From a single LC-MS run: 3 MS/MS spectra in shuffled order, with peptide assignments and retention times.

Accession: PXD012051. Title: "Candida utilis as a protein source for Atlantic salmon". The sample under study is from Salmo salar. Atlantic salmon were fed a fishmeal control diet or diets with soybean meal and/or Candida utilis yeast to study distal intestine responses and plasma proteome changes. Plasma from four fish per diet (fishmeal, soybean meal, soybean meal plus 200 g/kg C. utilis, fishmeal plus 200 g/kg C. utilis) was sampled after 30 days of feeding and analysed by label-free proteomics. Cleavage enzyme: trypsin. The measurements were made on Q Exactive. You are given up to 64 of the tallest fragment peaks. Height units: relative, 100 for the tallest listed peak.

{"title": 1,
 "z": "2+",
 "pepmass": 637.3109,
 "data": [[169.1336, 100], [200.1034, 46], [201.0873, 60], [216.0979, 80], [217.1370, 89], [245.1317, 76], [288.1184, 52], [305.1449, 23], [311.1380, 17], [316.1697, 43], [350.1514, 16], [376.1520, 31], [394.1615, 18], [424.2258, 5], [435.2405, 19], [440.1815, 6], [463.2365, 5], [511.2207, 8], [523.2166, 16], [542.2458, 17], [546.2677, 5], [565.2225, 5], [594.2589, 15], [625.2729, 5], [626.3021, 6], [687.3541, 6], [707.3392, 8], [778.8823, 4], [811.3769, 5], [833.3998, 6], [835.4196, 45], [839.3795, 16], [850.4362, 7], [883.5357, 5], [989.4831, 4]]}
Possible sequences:
#1 LMAFYETISQA: near certain, 99%
Peak labels:
mz,ion
200.1034,y2-H2O
201.0873,y2-NH3
216.0979,int. SQ
217.1370,a2
245.1317,b2
288.1184,y3-NH3
305.1449,y3
311.1380,int. FY
316.1697,b3
350.1514,int. MAF
376.1520,int. YET-H2O
394.1615,int. YET
435.2405,a4
440.1815,int. FYE
463.2365,b4
511.2207,int. AFYE
626.3021,b5
811.3769,y7
Elution time: 110.9 minutes

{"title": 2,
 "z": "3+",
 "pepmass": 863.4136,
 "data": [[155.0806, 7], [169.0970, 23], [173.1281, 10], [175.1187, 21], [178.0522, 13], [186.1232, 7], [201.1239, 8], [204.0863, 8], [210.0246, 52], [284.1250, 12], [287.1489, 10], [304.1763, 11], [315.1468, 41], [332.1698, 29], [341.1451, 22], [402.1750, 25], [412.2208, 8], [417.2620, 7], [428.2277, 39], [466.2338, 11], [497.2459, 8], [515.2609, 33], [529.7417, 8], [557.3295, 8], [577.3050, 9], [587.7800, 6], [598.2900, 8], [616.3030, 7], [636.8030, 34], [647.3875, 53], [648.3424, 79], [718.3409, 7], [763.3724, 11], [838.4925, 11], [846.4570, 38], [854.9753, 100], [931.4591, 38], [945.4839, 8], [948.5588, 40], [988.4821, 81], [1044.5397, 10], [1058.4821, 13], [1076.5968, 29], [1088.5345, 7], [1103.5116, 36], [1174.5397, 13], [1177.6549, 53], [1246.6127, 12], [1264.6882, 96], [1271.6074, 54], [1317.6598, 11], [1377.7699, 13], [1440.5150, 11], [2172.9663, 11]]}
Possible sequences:
#1 TYHLTTSNTGLGAPAN[+0.9840]GPADAGPFTR: near certain, 99%
Peak labels:
mz,ion
175.1187,y1
284.1250,int. PAN[+0.9840]
341.1451,int. PAN[+0.9840]G
402.1750,b3
466.2338,y9 2+
497.2459,b4-H2O
515.2609,b4
529.7417,b10-H2O 2+
577.3050,y5
587.7800,y12 2+
598.2900,b5-H2O
616.3030,b5
648.3424,y6
763.3724,y7
931.4591,y9
988.4821,y10
1058.4821,b10-H2O
1103.5116,y11
1174.5397,y12
1246.6127,b12
1271.6074,y13
1317.6598,b13
Elution time: 76.3 minutes

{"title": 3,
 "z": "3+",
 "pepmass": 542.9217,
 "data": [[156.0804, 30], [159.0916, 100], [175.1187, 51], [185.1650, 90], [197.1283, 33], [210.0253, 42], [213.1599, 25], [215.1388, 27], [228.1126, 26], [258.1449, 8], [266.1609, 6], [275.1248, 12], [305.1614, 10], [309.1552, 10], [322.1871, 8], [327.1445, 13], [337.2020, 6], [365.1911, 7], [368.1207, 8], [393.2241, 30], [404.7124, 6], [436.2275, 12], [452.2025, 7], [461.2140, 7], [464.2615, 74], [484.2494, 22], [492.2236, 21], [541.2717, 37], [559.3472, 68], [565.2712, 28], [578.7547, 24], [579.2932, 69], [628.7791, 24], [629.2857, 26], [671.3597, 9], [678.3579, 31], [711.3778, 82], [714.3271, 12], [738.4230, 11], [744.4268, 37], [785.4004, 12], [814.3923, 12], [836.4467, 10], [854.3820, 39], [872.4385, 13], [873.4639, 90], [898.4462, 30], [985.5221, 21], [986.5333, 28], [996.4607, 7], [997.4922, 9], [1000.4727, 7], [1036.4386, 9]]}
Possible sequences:
#1 DDHHHLGHVDAAFR: near certain, 99%
Peak labels:
mz,ion
175.1187,y1
305.1614,y2-NH3
322.1871,y2
368.1207,b3
393.2241,y3
464.2615,y4
579.2932,y5
678.3579,y6
872.4385,y8
985.5221,y9
Elution time: 34.9 minutes